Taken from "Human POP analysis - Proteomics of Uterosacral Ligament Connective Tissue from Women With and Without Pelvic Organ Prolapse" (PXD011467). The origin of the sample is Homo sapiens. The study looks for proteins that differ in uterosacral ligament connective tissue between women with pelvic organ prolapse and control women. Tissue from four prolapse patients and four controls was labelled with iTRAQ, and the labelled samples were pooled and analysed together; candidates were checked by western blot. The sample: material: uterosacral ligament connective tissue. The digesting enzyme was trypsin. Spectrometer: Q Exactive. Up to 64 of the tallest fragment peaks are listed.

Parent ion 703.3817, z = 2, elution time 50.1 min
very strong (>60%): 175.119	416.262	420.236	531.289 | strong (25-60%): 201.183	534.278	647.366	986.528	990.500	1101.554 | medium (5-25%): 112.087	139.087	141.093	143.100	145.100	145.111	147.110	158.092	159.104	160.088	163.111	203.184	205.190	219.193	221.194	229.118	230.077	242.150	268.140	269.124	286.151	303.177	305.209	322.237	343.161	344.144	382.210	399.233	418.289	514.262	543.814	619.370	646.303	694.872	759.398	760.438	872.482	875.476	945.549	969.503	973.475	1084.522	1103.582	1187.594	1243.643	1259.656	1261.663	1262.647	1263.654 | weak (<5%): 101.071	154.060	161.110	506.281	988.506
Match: (+304.21)-DNLLDDLQR
Conf.: confident, 99%
Modifications: an iTRAQ 8-plex tag on the N-terminus
Elemental formula: C52[13C]7H100N17[15N]O21
Monoisotopic mass: 1404.7516 Da
Intensity explained: 65%
Protein's organism: Homo sapiens
Labelled peaks:
y1 +R	175.119
y2 +Q	303.177
y3 +L	416.262
y4 +D	531.289
y6 +LD	759.398
y7 +L	872.482
y8 +N	986.528
b1 +(+304.21)-D	420.236
b2 +N	534.278
b3 +L	647.366
b4 +L	760.438
b5 +D	875.476
b6 +D	990.500
b7 +L	1103.582
y1-17	158.092
y2-17	286.151
y3-17	399.233
y4-17	514.262
y8-17	969.503
b6-17	973.475
a2	506.281
a3	619.370
precursor-17(2+)	694.872
int(LD)	229.118
int(LQ)	242.150
int(LDD)	344.144
immonium Q	101.071
immonium R-17	112.087